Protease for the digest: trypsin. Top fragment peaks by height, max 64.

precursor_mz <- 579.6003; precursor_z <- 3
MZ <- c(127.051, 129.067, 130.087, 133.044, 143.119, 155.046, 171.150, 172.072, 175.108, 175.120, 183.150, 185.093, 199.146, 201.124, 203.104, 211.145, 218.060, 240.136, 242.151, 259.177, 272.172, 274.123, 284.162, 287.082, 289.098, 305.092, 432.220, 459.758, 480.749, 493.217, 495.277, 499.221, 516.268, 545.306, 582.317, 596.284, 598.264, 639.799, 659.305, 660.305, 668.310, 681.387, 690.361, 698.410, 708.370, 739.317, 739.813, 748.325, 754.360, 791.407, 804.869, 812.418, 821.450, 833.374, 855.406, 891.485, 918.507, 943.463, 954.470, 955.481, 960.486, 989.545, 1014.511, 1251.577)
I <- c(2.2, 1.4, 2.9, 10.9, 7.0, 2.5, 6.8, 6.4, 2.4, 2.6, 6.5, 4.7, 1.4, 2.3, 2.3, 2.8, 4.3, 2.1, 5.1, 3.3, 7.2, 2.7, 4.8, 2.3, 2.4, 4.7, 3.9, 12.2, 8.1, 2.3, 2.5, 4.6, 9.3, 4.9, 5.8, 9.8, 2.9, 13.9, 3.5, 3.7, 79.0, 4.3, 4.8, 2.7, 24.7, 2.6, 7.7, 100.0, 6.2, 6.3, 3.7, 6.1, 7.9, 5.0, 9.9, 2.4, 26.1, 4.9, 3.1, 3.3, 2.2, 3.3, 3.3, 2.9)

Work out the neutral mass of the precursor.
The calculation (m/z − 1.00728) × 3 returns 1735.779 Da.

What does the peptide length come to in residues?
16 residues.

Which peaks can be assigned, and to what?
ion	m/z
y(13)++	748.325
y(12)++	668.310
y(11)++	639.799
imm C(cam)	133.044
y(10)++	596.284
y(9)++	516.268
y(8)++	480.749
y(13)-NH3++	739.813
y(2)	272.172
int NG	172.072
y(7)-NH3	812.418
y(5)-NH3	582.317
b(3)	242.151
y(15)++	833.374
y(8)-NH3	943.463
int C[Carbamidomethyl]GS	305.092
y(13)+++	499.221
y(6)-NH3	681.387
int C[Carbamidomethyl]G	218.060
y(14)++	804.869
y(12)-H2O++	659.305
y(9)-NH3	1014.511
int IC[Carbamidomethyl]	274.123
y(6)	698.410
y(1)	175.120
y(13)-H2O++	739.317
int C[Carbamidomethyl]GS-H2O	287.082
y(8)	960.486
b(2)	129.067

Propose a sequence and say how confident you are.
AGIC[Carbamidomethyl]GSC[Carbamidomethyl]AMMVNGRPR (near certain)